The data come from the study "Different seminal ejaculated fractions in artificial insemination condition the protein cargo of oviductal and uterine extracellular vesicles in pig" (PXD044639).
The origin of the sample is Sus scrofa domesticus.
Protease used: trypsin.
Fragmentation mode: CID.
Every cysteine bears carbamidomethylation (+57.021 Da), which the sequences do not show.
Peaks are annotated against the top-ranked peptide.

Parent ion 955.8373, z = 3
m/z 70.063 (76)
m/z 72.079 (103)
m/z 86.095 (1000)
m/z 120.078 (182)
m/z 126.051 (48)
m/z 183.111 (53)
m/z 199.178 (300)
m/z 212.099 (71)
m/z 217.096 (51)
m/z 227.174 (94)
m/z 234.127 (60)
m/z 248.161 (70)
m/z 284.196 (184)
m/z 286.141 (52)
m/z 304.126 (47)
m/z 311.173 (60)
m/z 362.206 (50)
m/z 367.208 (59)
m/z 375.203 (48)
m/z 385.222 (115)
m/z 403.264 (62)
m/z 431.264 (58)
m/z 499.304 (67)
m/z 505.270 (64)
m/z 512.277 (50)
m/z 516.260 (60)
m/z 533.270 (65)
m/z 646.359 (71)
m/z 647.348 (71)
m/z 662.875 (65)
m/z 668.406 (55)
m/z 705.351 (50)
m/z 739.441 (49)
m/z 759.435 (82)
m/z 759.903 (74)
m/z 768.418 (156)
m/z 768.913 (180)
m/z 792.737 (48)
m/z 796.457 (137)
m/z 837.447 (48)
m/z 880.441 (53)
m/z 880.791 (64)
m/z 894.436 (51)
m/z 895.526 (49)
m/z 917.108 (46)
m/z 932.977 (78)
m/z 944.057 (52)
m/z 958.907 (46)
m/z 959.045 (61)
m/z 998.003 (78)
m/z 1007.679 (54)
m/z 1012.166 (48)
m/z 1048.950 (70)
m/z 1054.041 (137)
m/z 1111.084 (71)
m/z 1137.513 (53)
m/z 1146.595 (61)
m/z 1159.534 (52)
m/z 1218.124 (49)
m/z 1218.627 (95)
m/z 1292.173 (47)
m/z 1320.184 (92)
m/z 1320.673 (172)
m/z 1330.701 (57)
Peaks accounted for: imm L/I = 86.095 | a2 = 199.178 | b3 = 284.196 | imm F = 120.078 | y15^2 13C = 768.913 | y15^2 = 768.418 | y8 = 796.457 | y20^2 = 1054.041 | y3 = 385.222 | imm V = 72.079 | y24^2 13C = 1218.627 | b2 = 227.174 | y26^2 = 1320.184 | b8 = 759.435 | y18^2 = 932.977 | imm P = 70.063 | y15-NH3^2 = 759.903 | b7 = 646.359 | y2 = 248.161 | y13^2 = 662.875 | y3-H2O = 367.208 | b4 = 431.264 | b13 = 1330.701 | y6 = 668.406 | y7 = 739.441 | y24^2 = 1218.124 | y9 = 895.526 | int IGFG = 375.203
Peptide candidates:
#1 IIGFGSALLEDVDPNPANFVGAGIIHTK: near certain, 99%
Formula: C131H205N33O39
Theoretical neutral mass: 2864.5072 Da
Error: -6.0 ppm
Cleavages seen: 14 of 27
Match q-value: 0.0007
Measured neutral mass: 2864.490 Da
Residues the ladder does not order: G5-A7, L9-E10, D11-D13, P14-N15, P16-F19, G23-I25, T27-K28